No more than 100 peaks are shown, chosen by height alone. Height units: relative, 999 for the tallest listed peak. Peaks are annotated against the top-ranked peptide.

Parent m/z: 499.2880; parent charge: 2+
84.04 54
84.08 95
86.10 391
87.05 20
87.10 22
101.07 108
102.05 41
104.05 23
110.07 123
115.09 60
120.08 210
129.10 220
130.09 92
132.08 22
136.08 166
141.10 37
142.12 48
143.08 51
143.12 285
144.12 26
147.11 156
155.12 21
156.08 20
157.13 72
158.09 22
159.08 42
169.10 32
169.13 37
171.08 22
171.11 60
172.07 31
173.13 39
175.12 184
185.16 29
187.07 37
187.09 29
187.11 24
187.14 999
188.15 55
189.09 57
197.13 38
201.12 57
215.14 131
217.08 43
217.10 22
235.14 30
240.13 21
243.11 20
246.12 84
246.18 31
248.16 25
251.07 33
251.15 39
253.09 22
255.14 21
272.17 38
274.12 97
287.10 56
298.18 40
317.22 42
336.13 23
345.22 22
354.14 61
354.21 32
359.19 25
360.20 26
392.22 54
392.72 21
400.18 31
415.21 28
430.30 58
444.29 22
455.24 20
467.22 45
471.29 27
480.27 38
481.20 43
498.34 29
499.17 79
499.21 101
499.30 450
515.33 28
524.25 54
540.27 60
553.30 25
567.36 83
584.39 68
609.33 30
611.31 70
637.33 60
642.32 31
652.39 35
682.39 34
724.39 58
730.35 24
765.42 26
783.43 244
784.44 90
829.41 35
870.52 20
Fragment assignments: 147.11 y1, 317.22 y3, 430.30 y4, 567.36 y5, 682.39 y6, 783.43 y7, 392.22 y7(2+), 215.14 b2, 129.10 y1-18, 130.09 y1-17, 765.42 y7-18, 197.13 b2-18, 298.18 b3-18, 187.14 a2, 336.13 internal TDH-18, 354.14 internal TDH, 467.22 internal ITDH, 84.08 imm K-17, 86.10 imm L/I, 110.07 imm H, 87.10 imm L/I 13C, 188.15 a2 13C, 392.72 y7(2+) 13C, 784.44 y7 13C
Assignment: TITDHLGIK
Certainty: confident, 99%
Next best: none close
Modifications: none | Molecular formula: C44H76N12O14 | Calculated mass: 996.5604 Da | Share of listed intensity explained: 43% | Backbone bonds with an ion: 6 of 8 | Precursor neutral mass: 996.561 Da | Cleavage: one end was not made by the enzyme

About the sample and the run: The study asks whether two mirusvirus-like genomic elements in the marine protist Aurantiochytrium limacinum, an episome (AurliV-1) and a chromosomal integrant (AurliV-2), are expressed and produce virions. Proteomes of cells grown in standard medium and under starvation were compared by label-free DDA and DIA LC-MS/MS to detect and quantify viral proteins. Sample details: organism: Aurantiochytrium limacinum; strain: ATCC MYA-1381. For digestion, trypsin was used. Acquisition: HCD on Orbitrap Fusion Lumos.